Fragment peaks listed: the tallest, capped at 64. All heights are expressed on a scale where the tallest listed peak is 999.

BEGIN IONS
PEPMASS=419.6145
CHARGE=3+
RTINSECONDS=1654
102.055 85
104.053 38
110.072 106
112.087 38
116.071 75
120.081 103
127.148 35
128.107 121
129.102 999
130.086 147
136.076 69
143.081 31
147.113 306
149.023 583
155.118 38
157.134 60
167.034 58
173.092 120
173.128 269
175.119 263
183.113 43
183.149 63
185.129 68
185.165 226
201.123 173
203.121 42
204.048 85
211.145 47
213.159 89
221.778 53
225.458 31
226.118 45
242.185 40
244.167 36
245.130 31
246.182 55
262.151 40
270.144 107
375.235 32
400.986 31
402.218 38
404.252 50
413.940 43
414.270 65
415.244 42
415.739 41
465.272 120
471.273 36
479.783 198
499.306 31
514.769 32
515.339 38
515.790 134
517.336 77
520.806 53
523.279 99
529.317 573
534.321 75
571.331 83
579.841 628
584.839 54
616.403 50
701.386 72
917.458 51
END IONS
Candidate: KVIATKVLGTVK
Reliability: 45%
Next best: KVLATKVLGTVK, 45%
The I/L forms fit the peaks equally well.
Neutral mass: 1255.822 Da
What each peak is under the best match: y1-H2O = 129.102; y1 = 147.113; y1-NH3 = 130.086; y5 = 517.336; y8-H2O 2+ = 414.270; y2 = 246.182; y4 = 404.252; y6 = 616.403; b2-NH3 = 211.145; p-NH3 3+ = 413.940; y10 2+ = 515.339

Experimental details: The material is from Homo sapiens. The proteins were cleaved with trypsin. Instrument used: Q Exactive HF-X. Fragmentation used: HCD.